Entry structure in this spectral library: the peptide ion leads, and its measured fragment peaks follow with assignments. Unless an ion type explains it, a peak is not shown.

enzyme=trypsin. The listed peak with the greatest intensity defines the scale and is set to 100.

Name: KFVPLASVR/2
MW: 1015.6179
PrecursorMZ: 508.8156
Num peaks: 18
158.094 4 y1-NH3
175.120 9 y1
248.177 4 a2
258.158 6 b2-H2O
274.191 5 y2
276.175 5 b2
321.699 3 y6++
344.190 8 y3-NH3
357.228 19 b3-H2O
361.221 3 y3
375.239 7 b3
528.315 5 y5-NH3
545.330 6 y5
624.380 4 y6-H2O
642.387 100 y6
723.452 3 y7-H2O
724.427 3 y7-NH3
741.460 17 y7
Estimated confidence: 0.99

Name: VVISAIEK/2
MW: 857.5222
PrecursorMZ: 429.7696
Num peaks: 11
254.150 100 internal ISA-H2O
258.145 81 y2-H2O
272.159 54 internal ISA
276.155 45 y2
389.238 46 y3
401.205 27 internal SAIE
529.289 18 y5-H2O
547.315 80 y5
642.373 18 y6-H2O
660.382 89 y6
759.466 56 y7
Estimated confidence: 0.99

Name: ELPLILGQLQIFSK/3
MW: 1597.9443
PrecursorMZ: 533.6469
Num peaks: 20
322.171 44 b3-H2O
355.234 16 internal LQI
381.206 100 y3
412.253 17 internal ILGQ
453.267 33 b4
548.337 69 b5-H2O
566.360 53 b5
605.327 25 y5-NH3
678.908 19 y12++
679.428 29 b6
735.449 86 y6
735.460 23 y13++
736.471 25 b7
846.464 14 y7-NH3
863.507 16 y7
864.511 31 b8
903.490 30 y8-NH3
920.521 28 y8
1033.609 60 y9
1146.674 19 y10
Estimated confidence: 0.99